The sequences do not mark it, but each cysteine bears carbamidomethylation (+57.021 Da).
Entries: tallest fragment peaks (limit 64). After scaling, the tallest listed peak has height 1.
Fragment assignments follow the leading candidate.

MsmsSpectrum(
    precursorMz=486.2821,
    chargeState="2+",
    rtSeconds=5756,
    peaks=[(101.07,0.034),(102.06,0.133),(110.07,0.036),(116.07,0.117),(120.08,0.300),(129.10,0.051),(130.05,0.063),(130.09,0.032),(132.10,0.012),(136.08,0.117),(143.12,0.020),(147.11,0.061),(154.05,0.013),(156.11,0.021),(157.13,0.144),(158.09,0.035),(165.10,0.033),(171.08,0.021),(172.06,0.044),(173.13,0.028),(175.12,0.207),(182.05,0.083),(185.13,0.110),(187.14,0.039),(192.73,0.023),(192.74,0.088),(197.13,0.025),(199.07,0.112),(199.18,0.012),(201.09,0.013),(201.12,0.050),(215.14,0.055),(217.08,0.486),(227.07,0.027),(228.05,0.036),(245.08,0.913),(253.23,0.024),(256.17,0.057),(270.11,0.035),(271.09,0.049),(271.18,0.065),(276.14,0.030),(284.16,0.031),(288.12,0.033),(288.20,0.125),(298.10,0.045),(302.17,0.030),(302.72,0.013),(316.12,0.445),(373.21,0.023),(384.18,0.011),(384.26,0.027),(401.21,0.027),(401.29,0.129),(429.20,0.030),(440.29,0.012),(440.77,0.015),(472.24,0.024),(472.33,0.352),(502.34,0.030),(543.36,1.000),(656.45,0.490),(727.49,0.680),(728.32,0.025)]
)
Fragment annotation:
- 102.06: immonium E
- 157.13: internal-AL-CO
- 158.09: y1-NH3
- 175.12: y1
- 185.13: internal-AL
- 201.09: internal-EA
- 217.08: a2
- 227.07: b2-H2O
- 228.05: b2-NH3
- 245.08: b2
- 256.17: internal-ALA
- 271.18: y2-NH3
- 288.12: a3
- 288.20: y2
- 298.10: b3-H2O
- 316.12: b3
- 384.26: y3-NH3
- 401.21: a4
- 401.29: y3
- 429.20: b4
- 472.33: y4
- 543.36: y5
- 656.45: y6
- 727.49: y7
Candidate: N[Deamidated]EALAALLR
ID confidence: 0.99
Modified residues: deamidation on N1
Formula: C42H74N12O14
Theoretical neutral mass: 970.5447 Da
Precursor mass error: +5.0 ppm
Protein: Plastin-3 (PLS3, P13797)
Location: 248-256
Protein's organism: Homo sapiens

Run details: Species of origin: Homo sapiens. Experimental condition: material: saliva; clinical group: healthy; fraction: 5. Protein cleavage by trypsin. Fragmentation type: HCD.